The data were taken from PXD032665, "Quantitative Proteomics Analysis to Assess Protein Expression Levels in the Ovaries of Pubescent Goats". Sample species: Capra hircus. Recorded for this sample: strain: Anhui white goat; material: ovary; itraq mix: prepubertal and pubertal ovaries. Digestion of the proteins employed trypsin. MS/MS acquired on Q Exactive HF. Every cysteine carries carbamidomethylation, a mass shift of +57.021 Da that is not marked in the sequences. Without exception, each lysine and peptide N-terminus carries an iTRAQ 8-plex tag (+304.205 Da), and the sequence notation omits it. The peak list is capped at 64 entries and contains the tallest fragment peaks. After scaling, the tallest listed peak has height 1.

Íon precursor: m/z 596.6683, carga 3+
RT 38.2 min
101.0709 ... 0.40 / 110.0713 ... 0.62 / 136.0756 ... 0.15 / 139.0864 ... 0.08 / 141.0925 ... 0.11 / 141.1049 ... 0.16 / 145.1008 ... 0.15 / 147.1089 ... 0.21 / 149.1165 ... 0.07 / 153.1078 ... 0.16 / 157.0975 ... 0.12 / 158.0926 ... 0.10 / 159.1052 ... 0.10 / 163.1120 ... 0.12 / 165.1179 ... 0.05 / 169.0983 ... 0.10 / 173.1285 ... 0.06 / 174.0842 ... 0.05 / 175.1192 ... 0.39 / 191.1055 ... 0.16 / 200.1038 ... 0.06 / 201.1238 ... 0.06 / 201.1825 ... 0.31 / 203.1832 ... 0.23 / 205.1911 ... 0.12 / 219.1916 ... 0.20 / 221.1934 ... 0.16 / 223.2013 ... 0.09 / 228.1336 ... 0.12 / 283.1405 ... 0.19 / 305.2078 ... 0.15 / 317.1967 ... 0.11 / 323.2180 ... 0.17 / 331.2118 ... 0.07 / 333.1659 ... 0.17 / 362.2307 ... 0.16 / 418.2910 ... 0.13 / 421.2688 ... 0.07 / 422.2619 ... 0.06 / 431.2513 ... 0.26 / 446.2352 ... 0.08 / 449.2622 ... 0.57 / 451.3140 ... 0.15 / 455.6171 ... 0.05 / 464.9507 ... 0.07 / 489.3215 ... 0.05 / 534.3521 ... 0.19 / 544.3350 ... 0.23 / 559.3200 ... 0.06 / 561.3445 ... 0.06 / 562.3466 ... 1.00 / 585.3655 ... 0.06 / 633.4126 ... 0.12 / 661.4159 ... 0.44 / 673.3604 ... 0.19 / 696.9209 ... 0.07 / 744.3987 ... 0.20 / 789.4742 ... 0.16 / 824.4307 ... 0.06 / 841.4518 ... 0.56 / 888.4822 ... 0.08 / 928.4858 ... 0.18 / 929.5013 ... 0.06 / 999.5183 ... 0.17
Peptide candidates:
1. GSLVQASPANLEAAR, near certain
Calculated monoisotopic mass: 1786.9844 Da
Intensity explained: 55%
Cleavages seen: 13 of 14
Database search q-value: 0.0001
Order taken from the database: none
Explained peaks:
* 101.0709 = imm(Q)
* 158.0926 = y1-NH3
* 169.0983 = PA internal
* 173.1285 = SL-CO internal
* 175.1192 = y1
* 200.1038 = QA internal
* 201.1238 = SL internal
* 228.1336 = VQ internal
* 283.1405 = PAN internal
* 317.1967 = y3
* 362.2307 = b1
* 421.2688 = a2
* 431.2513 = b2-H2O
* 446.2352 = y4
* 449.2622 = b2
* 534.3521 = a3
* 544.3350 = b3-H2O
* 559.3200 = y5
* 562.3466 = b3
* 661.4159 = b4
* 673.3604 = y6
* 744.3987 = y7
* 789.4742 = b5
* 824.4307 = y8-NH3
* 841.4518 = y8
* 928.4858 = y9
* 999.5183 = y10